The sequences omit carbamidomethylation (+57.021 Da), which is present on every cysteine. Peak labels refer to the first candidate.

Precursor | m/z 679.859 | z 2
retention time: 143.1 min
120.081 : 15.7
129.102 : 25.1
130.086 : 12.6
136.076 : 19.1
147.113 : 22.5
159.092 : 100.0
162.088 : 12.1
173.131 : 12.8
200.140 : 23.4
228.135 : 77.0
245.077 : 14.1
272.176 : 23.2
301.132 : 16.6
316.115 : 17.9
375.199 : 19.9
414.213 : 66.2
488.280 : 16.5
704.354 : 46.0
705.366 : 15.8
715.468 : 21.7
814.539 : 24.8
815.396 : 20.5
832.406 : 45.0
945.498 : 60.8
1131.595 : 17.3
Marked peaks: Imm-W (159.092); b2 (228.135); b3 (414.213); y8 (945.498); y6 (704.354); y7 (832.406); y1-H2O (129.102); a2 (200.140); y1 (147.113); y7-NH3 (815.396); y3 (375.199); y9 (1131.595); y4 (488.280); y1-NH3 (130.086)
What it could be:
1. LNWLQSELNNK (0.99)
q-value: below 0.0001 | Measured neutral mass: 1357.703 Da | Order taken from the database: L1-N2, S6-E7

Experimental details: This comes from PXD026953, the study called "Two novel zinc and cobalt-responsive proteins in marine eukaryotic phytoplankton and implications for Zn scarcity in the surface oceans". Proteins were cut into peptides with trypsin. The measurements were made on Q Exactive.